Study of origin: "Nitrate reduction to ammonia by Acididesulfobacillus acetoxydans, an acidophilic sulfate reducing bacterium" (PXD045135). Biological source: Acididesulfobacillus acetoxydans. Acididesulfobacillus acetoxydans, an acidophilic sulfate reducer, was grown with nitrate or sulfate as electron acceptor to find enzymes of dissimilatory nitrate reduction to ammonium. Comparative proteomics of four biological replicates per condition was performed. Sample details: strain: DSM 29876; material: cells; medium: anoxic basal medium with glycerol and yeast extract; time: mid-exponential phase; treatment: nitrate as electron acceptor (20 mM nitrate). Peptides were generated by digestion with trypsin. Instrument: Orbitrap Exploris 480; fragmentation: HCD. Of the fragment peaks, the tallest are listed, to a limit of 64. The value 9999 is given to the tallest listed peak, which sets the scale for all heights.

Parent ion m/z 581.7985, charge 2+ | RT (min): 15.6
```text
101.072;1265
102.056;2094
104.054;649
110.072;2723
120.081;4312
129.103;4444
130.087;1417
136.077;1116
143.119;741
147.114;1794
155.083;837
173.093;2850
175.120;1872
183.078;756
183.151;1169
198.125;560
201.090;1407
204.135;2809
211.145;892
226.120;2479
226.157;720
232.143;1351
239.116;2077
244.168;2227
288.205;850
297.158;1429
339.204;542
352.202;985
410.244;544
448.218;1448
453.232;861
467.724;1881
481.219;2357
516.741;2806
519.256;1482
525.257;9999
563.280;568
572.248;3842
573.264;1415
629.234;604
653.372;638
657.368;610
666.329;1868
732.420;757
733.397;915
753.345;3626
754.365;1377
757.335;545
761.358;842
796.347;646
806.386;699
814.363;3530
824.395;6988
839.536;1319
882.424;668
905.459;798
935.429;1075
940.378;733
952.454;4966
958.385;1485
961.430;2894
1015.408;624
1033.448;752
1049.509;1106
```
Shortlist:
- LPQASFAGTDR | 0.99
Modifications: none
Calculated mass: 1161.5778 Da
Precursor mass error: +4.0 ppm
Explained intensity: 43%
Cleavages seen: 8 of 10
From protein: L-seryl-tRNA(Sec) selenium transferase (selA, A0A8S0Y4G9)
Location: 83-93
Taxon: Acididesulfobacillus acetoxydans
Precursor neutral mass: 1161.582 Da
Assignments: 175.12 y1 | 448.22 y4 | 519.26 y5 | 666.33 y6 | 824.40 y8 | 952.45 y9 | 1049.51 y10 | 525.26 y10++ | 211.15 b2 | 339.20 b3 | 410.24 b4 | 806.39 y8-H2O | 935.43 y9-NH3 | 467.72 y9-H2O++ | 516.74 y10-NH3++ | 183.15 a2 | 198.13 int. PQ-CO | 226.12 int. PQ | 297.16 int. PQA | 101.07 Q immonium | 120.08 F immonium